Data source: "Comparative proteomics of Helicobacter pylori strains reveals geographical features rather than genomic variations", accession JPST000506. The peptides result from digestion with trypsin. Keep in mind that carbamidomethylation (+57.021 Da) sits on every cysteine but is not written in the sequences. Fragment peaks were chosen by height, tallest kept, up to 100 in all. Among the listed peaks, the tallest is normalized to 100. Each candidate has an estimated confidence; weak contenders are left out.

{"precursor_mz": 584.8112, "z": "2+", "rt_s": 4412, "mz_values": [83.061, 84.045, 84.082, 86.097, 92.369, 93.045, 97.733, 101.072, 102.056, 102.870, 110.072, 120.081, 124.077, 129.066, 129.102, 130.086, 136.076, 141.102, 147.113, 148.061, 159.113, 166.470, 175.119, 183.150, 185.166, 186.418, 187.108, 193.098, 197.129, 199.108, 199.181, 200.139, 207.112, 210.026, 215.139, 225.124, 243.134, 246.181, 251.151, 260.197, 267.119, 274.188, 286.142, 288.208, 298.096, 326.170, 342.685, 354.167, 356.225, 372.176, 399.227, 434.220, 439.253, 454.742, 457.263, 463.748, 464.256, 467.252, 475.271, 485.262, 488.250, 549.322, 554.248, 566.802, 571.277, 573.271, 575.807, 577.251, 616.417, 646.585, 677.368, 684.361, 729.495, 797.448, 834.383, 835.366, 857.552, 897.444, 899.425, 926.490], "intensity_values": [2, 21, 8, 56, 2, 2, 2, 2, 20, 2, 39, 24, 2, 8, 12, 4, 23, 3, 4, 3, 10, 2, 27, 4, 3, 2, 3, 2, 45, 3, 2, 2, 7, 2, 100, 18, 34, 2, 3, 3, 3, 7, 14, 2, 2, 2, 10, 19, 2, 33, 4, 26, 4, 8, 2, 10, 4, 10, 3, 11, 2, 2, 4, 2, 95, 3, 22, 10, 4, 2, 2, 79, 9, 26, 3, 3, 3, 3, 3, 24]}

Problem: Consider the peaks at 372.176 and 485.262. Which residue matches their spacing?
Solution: The gap is 113.086, which matches leucine or isoleucine (L/I), residue mass 113.084.

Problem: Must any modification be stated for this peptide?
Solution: Nope.

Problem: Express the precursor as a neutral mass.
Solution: It is 1167.608 Da, since (m/z − 1.00728) × 2 gives that value.

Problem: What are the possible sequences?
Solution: EIEIIHCVR (secure)

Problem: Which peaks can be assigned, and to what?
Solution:
84.045: imm E-H2O
86.097: imm L/I
102.056: a1
110.072: imm H
175.119: y1
215.139: a2
225.124: b2-H2O
243.134: b2
251.151: IH internal
274.188: y2
286.142: y4 2+
298.096: HC internal
342.685: y5 2+
354.167: b3-H2O
372.176: b3
399.227: y6 2+
434.220: y3
454.742: y7-H2O 2+
463.748: y7 2+
467.252: b4-H2O
485.262: b4
554.248: y4-NH3
571.277: y4
575.807: precursor-H2O 2+
684.361: y5
797.448: y6
926.490: y7

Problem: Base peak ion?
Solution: m/z 215.139 is labelled a2, which refers to the first 2 residues (EI), charge 1+, minus CO.

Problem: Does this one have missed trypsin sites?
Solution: No.

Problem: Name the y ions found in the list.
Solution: y1, y2, y3, y4, y5, y6 and y7.